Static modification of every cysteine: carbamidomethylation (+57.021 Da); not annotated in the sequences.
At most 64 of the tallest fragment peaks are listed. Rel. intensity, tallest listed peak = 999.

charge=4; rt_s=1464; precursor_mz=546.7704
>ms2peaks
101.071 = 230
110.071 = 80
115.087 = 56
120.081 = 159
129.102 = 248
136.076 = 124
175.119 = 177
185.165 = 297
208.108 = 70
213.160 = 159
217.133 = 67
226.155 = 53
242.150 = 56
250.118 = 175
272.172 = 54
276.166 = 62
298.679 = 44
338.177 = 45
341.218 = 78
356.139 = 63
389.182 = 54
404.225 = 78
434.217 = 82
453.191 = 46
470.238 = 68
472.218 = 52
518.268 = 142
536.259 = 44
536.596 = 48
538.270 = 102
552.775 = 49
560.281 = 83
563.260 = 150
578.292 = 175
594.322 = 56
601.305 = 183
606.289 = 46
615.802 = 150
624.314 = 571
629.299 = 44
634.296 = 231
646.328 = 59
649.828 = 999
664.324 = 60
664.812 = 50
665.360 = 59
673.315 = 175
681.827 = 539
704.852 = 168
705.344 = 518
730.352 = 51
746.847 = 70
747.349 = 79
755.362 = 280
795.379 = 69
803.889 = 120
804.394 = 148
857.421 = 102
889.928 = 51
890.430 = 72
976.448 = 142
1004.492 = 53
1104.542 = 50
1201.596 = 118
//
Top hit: NYKTAPFDSRFPNQNQTR
ID confidence: confident, 99%
Formula: C95H142N30O30 | Calculated monoisotopic mass: 2183.0508 Da | Error: +0.8 ppm | Intensity explained: 49% | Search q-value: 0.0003 | Organism: Homo sapiens | Order taken from the database: N1-K3, T4-A5, S9-R10, P12-N13
Fragment annotation: 624.314 is y10++, 681.827 is y11++, 755.362 is y12++, 101.071 is Q immonium, 175.119 is y1, 578.292 is b5, 673.315 is y11-NH3++, 250.118 is a2, 120.081 is F immonium, 615.802 is y10-NH3++, 804.394 is y13++ iso1, 518.268 is y4, 136.076 is Y immonium, 803.889 is y13++, 857.421 is y7, 560.281 is b5-H2O, 747.349 is y12-NH3++ iso1, 404.225 is y3, 890.430 is y15++ iso1, 746.847 is y12-NH3++, 795.379 is y13-NH3++, 276.166 is y2, 664.324 is b11++, 646.328 is y5, 389.182 is b3-NH3, 1004.492 is y8, 472.218 is int QNQT, 889.928 is y15++, 536.596 is y13+++ iso1, 338.177 is b6++, 629.299 is y5-NH3, 536.259 is y13+++
Looks chimeric with: VLQPPKGDVAAECVR (3+, m/z 546.96): 213.160 is b2, 341.218 is b3, 434.217 is y3, 563.260 is y4, 634.296 is y5, 976.448 is y9, 1104.542 is y10, 1201.596 is y11

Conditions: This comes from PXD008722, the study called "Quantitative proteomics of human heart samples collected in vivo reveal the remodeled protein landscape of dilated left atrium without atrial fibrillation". The specimen is from Homo sapiens. Recorded for this sample: material: right atrium biopsy; clinical group: mitral valve regurgitation; fraction: 7. The digest was prepared with trypsin. The fragmentation method was HCD, and the measurements were made on Q Exactive.